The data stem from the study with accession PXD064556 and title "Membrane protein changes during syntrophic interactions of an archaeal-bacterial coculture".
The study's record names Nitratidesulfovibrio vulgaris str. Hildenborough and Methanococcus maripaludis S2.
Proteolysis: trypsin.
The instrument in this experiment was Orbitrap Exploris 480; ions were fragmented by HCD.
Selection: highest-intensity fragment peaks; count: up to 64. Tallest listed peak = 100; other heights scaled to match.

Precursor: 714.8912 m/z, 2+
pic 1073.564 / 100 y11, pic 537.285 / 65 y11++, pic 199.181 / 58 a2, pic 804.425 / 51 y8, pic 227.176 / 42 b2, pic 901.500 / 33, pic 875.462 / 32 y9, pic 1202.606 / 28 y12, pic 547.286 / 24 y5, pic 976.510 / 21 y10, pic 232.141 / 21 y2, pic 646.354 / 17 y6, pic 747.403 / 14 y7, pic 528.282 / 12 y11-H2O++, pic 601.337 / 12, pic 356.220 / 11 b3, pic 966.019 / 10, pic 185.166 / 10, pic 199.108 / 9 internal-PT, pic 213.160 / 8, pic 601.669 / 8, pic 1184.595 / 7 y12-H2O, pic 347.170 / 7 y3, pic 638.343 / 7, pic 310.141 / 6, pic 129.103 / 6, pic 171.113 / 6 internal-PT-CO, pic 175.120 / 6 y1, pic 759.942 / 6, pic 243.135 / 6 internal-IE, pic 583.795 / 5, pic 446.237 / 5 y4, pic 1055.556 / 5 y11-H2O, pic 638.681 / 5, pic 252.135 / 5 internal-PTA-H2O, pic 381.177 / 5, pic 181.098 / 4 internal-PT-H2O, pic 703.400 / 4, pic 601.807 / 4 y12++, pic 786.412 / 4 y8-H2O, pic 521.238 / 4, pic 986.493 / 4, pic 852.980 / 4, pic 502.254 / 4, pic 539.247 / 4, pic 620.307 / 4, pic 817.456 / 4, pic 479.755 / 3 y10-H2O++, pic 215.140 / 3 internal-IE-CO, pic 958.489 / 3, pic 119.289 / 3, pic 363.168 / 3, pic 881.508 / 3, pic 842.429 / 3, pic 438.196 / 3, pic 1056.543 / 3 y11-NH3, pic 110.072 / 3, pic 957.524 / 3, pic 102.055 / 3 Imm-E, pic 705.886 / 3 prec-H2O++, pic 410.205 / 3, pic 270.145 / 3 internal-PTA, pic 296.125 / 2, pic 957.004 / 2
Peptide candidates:
1. LIEPTAGTVTVDGR: near certain, 99%
Modified residues: none | Formula: C61H105N17O22 | Precursor error: +4.1 ppm | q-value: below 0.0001 | Protein's organism: Nitratidesulfovibrio vulgaris | Precursor neutral mass: 1427.768 Da | Residues the ladder does not order: none